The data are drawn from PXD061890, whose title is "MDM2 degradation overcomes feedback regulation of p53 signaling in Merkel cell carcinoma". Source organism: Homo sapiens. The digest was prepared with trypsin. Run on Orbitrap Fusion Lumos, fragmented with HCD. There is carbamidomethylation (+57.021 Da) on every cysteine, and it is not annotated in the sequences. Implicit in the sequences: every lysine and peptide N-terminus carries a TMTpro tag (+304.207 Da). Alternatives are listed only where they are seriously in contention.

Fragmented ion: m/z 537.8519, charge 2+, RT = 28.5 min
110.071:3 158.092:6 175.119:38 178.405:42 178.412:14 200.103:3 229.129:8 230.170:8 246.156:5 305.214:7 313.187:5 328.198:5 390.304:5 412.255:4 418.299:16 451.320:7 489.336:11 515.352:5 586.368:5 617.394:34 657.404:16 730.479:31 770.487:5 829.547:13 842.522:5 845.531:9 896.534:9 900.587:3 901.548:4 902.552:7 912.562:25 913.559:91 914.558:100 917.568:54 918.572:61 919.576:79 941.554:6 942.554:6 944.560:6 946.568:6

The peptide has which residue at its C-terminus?
Arginine (R).

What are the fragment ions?
y1-NH3	158.092
y1	175.119
y2-NH3	229.129
y2	246.156
whole tag	305.214
internal AQL	313.187
y3-NH3	328.198
a1	390.304
internal AQLV	412.255
b1	418.299
b2	489.336
y5	586.368
b3	617.394
y6	657.404
b4	730.479
b5	829.547
b6	900.587

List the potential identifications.
* IAQLVAR (99%)

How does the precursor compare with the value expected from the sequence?
The theoretical value, m/z 537.8514, yields a relative error of +1.0 ppm.

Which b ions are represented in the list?
b1, b2, b3, b4, b5 and b6.